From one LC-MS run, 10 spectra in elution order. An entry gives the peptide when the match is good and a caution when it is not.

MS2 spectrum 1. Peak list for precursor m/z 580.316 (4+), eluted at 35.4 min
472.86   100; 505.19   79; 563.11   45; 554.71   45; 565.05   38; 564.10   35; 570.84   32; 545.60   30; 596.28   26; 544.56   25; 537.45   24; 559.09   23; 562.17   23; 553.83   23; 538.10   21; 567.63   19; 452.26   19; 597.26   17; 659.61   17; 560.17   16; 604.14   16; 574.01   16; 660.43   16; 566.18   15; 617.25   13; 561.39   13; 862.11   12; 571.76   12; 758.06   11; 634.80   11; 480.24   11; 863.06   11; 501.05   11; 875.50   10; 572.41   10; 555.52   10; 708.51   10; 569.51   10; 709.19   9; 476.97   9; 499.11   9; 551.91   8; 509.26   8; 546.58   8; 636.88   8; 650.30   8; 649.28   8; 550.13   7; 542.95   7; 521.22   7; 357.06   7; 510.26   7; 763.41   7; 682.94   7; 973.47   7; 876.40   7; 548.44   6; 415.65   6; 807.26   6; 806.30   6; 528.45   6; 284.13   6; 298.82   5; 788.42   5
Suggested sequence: no reliable match
Neutral mass: 2317.235 Da

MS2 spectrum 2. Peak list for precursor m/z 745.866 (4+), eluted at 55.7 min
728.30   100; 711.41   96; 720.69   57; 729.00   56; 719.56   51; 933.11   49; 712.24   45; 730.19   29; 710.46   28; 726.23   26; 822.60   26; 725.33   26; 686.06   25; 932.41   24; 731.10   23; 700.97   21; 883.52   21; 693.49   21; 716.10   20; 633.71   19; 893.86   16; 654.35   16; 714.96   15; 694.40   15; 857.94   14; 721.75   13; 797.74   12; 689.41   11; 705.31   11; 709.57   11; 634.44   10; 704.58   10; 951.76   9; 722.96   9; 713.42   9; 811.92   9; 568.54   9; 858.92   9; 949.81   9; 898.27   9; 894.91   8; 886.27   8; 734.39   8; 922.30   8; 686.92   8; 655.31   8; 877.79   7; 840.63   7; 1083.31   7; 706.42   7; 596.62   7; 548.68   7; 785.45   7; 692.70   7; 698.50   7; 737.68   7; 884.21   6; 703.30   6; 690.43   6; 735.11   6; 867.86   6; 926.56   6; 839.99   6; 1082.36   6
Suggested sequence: (+57.02)-KFEEFQTDLAAHEERVNEVSQFAAK
Conf.: 0.30
Close rivals: KFEE(+57.02)FQTDLAAHEERVNEVSQFAAK (0.05); KFE(+57.02)EFQTDLAAHEERVNEVSQFAAK (0.05); KFEEFQTD(+57.02)LAAHEERVNEVSQFAAK (0.05)
Neutral mass: 2979.435 Da
Ion assignments under the best match: 689.41 -> y12^2+; 729.00 -> b12-H2O^2+; 822.60 -> y14^2+; 857.94 -> y15^2+ or b14-H2O^2+; 1082.36 -> b8

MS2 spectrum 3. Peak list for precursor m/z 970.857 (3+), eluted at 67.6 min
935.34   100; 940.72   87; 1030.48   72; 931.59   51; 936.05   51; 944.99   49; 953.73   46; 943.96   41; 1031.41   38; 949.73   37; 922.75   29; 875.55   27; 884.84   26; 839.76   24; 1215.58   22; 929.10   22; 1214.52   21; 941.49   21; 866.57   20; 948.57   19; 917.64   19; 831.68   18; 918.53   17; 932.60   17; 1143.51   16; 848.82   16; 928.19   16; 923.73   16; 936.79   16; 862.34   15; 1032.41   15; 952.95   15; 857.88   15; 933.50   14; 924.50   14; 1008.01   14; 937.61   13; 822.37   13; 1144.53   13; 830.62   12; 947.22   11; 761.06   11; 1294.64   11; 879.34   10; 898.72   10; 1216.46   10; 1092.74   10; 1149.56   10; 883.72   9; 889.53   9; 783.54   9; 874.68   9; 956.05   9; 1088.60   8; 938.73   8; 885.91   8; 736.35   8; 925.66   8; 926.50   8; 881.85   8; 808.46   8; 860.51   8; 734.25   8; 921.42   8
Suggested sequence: QTVNRGPGLGSTQGQTIALPAQGLIEFR picked at isotope +1
Conf.: 0.75
Neutral mass: 2909.549 Da (M+1 peak)
Ion assignments: 734.25 -> y6; 862.34 -> y7; 931.59 -> b19-H2O^2+; 940.72 -> b19^2+; 1030.48 -> y9; 1031.41 -> y9 isotope; 1088.60 -> b22^2+; 1143.51 -> y10; 1144.53 -> y10 isotope; 1214.52 -> y11; 1294.64 -> b26^2+

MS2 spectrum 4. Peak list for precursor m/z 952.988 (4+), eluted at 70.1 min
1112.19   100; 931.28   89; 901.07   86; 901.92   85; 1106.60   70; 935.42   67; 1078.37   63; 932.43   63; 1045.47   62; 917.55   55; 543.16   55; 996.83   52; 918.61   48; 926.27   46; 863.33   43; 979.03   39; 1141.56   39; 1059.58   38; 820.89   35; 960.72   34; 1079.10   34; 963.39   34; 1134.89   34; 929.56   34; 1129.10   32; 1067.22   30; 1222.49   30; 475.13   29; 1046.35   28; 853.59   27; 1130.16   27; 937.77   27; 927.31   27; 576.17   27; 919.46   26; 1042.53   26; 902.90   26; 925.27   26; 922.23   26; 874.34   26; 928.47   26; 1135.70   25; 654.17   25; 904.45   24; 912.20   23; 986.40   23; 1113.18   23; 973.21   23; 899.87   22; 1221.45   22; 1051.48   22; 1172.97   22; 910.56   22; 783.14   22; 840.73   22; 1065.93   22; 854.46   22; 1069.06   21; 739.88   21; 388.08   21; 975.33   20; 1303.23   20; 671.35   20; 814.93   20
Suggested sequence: RAPSVANIGSHC(+57.02)DLSLKIPEISIQDMTAQVTSPSGK picked at isotope +1
Conf.: 0.60
Close rivals: RAPSVANIGSHC(+57.02)DLSLKIPEISIQ(+0.98)DMTAQVTSPSGK (0.20)
Neutral mass: 3807.923 Da (M+1 peak)
Ion assignments under the best match: 388.08 -> y4; 475.13 -> y5; 576.17 -> y6; 739.88 -> b14^2+; 853.59 -> y24^3+; 863.33 -> b24^3+; 874.34 -> y9; 960.72 -> b18^2+; 975.33 -> y10; 979.03 -> b27^3+; 1045.47 -> b29^3+; 1065.93 -> y20^2+; 1078.37 -> b30^3+; 1106.60 -> y11; 1112.19 -> b31^3+; 1222.49 -> y23^2+

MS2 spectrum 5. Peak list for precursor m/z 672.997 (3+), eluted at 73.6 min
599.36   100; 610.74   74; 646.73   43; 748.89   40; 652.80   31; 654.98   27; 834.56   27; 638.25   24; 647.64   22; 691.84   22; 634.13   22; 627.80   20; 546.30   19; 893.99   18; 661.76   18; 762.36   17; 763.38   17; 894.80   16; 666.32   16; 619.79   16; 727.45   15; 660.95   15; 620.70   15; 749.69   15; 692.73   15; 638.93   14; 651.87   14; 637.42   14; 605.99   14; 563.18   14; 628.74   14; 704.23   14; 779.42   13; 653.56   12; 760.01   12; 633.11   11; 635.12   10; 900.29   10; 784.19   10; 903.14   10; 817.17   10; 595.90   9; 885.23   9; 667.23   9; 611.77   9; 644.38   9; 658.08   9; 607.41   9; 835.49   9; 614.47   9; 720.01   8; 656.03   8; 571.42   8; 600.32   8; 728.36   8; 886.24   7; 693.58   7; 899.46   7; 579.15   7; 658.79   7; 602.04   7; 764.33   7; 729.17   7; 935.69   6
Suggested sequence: (+57.02)-YEGGRELNDFISYLQR
Conf.: 0.30
Neutral mass: 2015.969 Da
Ion assignments: 546.30 -> b9^2+; 579.15 -> y4; 610.74 -> b10-H2O^2+; 619.79 -> b10^2+; 666.32 -> y5; 720.01 -> b12^2+; 779.42 -> y6; 834.56 -> y14^2+

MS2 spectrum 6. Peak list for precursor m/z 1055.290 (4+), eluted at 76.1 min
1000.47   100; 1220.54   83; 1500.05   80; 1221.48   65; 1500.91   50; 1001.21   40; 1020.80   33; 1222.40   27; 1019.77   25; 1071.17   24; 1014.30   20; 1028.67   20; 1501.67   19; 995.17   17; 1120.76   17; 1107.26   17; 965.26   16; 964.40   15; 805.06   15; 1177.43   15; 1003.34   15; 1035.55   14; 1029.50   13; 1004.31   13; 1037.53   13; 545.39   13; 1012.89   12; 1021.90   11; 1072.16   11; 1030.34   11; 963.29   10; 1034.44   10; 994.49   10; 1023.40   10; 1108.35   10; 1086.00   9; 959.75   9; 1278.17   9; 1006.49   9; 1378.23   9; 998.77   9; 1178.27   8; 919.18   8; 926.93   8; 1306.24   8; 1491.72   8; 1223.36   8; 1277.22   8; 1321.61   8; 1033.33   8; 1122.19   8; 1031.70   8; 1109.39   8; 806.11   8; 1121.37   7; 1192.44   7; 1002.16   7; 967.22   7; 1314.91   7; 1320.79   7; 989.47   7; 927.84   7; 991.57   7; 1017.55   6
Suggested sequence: (+57.02)-C(+57.02)RC(+57.02)TNTISGIPFNSISLVNVYRPGVHC(+57.02)ADVEVIATLK
Conf.: 0.30
Neutral mass: 4217.131 Da
Ion assignments: 545.39 -> y5; 805.06 -> y15^2+; 919.18 -> y25^3+; 963.29 -> b7; 1000.47 -> y27^3+; 1001.21 -> b26^3+; 1014.30 -> y18^2+; 1033.33 -> b8-NH3; 1071.17 -> y19^2+; 1120.76 -> y20^2+; 1177.43 -> y21^2+; 1220.54 -> b10 or y22^2+; 1277.22 -> y23^2+; 1320.79 -> y24^2+; 1378.23 -> y25^2+; 1500.05 -> y27^2+

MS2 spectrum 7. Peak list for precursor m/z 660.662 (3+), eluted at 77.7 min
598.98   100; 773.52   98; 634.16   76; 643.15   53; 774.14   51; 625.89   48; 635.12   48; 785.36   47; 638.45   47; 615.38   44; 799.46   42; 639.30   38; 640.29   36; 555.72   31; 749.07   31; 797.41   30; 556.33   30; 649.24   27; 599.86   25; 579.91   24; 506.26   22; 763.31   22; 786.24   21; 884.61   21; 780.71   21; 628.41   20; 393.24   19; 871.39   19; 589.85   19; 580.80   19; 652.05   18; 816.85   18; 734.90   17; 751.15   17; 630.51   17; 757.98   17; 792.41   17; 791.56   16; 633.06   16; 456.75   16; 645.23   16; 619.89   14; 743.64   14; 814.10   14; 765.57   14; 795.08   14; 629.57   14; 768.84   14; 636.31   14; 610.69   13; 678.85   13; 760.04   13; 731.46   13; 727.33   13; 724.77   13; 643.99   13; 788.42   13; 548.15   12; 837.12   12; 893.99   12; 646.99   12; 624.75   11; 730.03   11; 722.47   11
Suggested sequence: not identified
Neutral mass: 1978.964 Da

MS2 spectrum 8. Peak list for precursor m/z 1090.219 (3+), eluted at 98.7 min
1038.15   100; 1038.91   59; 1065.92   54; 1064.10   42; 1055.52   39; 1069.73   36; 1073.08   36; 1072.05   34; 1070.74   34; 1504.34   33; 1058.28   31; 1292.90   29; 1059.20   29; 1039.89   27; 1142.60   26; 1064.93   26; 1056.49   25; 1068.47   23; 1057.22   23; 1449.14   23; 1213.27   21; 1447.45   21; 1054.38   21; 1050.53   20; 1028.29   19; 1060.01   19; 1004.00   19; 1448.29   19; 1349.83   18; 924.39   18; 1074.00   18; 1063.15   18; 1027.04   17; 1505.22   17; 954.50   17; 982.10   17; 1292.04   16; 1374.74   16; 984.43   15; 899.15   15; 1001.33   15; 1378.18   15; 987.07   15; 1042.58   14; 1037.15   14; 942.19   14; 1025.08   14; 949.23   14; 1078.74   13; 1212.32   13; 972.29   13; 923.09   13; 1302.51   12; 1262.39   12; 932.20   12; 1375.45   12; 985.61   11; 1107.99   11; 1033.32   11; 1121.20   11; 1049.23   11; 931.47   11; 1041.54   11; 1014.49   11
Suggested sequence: no peptide assigned
Neutral mass: 3267.635 Da

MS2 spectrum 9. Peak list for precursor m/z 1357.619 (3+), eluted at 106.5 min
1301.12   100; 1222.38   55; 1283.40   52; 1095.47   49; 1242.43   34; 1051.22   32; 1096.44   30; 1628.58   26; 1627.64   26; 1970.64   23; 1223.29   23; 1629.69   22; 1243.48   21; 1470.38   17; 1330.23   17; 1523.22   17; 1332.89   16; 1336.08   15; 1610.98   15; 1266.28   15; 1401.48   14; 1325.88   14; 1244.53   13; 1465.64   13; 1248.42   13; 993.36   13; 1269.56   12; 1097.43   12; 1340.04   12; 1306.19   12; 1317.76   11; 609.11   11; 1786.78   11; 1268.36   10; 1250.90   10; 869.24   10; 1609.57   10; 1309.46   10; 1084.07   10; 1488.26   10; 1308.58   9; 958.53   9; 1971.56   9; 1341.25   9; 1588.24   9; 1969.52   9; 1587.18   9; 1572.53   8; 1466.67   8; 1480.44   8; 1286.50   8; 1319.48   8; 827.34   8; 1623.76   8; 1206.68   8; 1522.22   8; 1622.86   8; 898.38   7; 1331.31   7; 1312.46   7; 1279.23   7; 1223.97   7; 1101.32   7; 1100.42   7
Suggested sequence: SLGQNPTEAELQDMINEVDADGNGTIDFPEFLTMMAR picked at isotope +1
Conf.: 0.60
Close rivals: SLGQNPTEAELQDMINEVDADGN(+0.98)GTIDFPEFLTMMAR (0.20); SLGQNPTEAELQDMIN(+0.98)EVDADGNGTIDFPEFLTMMAR (0.05)
Neutral mass: 4069.835 Da (M+1 peak)
Ion assignments under the best match: 609.11 -> y5; 827.34 -> b8; 869.24 -> y7; 898.38 -> b9; 993.36 -> y18^2+; 1051.22 -> y19^2+; 1095.47 -> y9; 1096.44 -> y9 isotope; 1100.42 -> y20^2+; 1222.38 -> y22^2+; 1242.43 -> y10; 1243.48 -> y10 isotope; 1268.36 -> b12; 1269.56 -> y23-H2O^2+; 1401.48 -> y25^2+; 1465.64 -> y26^2+; 1470.38 -> y12; 1488.26 -> b28^2+; 1522.22 -> y27^2+; 1587.18 -> y28^2+; 1609.57 -> b15-H2O; 1627.64 -> b15

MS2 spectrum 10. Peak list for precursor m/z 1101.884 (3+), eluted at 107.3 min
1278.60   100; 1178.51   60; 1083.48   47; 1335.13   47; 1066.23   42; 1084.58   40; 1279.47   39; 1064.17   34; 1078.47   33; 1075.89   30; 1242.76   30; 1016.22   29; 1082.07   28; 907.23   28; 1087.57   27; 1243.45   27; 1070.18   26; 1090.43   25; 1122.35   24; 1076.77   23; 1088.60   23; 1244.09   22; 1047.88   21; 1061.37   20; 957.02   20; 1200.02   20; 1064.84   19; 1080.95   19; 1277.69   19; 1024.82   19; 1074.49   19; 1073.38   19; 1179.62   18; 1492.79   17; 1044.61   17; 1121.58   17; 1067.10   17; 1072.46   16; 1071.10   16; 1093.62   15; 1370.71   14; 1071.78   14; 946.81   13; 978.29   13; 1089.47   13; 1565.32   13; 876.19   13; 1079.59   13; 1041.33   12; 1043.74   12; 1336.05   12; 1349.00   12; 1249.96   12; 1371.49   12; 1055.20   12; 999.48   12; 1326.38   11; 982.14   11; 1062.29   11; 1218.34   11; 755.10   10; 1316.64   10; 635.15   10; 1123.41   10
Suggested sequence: TAFDEAIAELDTLSEESYKDSTLIMQLLR picked at isotope +1
Conf.: 0.20
Close rivals: TAFDEAIAELDTLSEESYKDSTLIMQ(+0.98)LLR (0.15)
Neutral mass: 3302.630 Da (M+1 peak)
Ion assignments under the best match: 635.15 -> b6; 957.02 -> y16^2+ or y25^3+; 1061.37 -> b10; 1062.29 -> b10 isotope; 1064.17 -> y18^2+; 1074.49 -> y9; 1121.58 -> y19^2+; 1178.51 -> y20^2+; 1242.76 -> y21^2+; 1277.69 -> b12; 1278.60 -> y22^2+; 1335.13 -> y23^2+

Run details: Proteins were proteolysed with trypsin. Fragmentation by CID. Fragment m/z values are accurate only to about 0.5.